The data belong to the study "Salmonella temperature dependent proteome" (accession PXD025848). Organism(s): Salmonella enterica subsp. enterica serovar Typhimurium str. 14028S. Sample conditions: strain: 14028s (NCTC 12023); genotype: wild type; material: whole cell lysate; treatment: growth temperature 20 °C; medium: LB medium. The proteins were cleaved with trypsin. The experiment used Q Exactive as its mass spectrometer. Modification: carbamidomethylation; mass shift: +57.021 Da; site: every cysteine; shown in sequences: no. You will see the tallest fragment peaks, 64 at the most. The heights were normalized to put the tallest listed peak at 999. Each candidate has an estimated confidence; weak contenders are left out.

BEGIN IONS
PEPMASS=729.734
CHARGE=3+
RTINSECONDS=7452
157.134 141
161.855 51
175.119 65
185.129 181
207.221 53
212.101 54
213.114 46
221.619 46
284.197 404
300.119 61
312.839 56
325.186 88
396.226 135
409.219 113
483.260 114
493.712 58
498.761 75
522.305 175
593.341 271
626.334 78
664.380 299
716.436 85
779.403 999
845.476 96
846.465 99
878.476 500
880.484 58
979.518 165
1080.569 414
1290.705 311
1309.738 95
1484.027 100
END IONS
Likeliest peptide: AIVMPNLASPITTVDAAIAYR (confident)
Chemical formula: C98H163N25O29S
Calculated mass: 2186.1769 Da
Matched intensity: 82%
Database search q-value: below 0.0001
Explained peaks: 175.119 [y1], 409.219 [y3], 522.305 [y4], 593.341 [y5], 664.380 [y6], 779.403 [y7], 878.476 [y8], 979.518 [y9], 1080.569 [y10], 1290.705 [y12], 185.129 [b2], 284.197 [b3], 626.334 [b6], 157.134 [a2], 212.101 [int. PN], 325.186 [int. PNL], 396.226 [int. PNLA], 483.260 [int. PNLAS]